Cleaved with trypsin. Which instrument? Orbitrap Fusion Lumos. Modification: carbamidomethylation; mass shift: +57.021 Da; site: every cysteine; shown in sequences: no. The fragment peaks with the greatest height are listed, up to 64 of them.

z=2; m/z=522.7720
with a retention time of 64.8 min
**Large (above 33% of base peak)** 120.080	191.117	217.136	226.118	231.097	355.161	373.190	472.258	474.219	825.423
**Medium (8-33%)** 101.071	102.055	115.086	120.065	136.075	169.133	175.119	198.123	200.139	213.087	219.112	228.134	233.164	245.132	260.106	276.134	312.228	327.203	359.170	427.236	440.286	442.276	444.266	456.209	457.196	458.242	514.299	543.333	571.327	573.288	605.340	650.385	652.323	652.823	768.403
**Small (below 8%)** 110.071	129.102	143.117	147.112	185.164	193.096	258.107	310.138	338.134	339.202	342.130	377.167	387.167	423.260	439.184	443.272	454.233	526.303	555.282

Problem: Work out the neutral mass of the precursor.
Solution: First m/z − 1.00728, then × 2: 1043.529 Da.

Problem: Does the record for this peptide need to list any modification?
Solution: No modifications to list.

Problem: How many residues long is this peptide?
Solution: It contains 9 residues.

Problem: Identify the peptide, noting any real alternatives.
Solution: LMQVVPQET, 0.99

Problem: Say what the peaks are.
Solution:
imm. Q 101.071
y1-H2O 102.055
y1 120.065
a2 217.136
y2-H2O 231.097
b2 245.132
internal QVV 327.203
internal PQE 355.161
b3 373.190
y3 377.167
a4 444.266
y4-H2O 456.209
y4-NH3 457.196
internal MQVV 458.242
b4 472.258
y4 474.219
a5 543.333
y5-H2O 555.282
b5 571.327
y5 573.288
Probably co-isolated: AFGYYGPLR/2 at m/z 522.27, with y1 175.119, b2 219.112, b3 276.134, y4 442.276, y5 605.340, y6 768.403, y7 825.423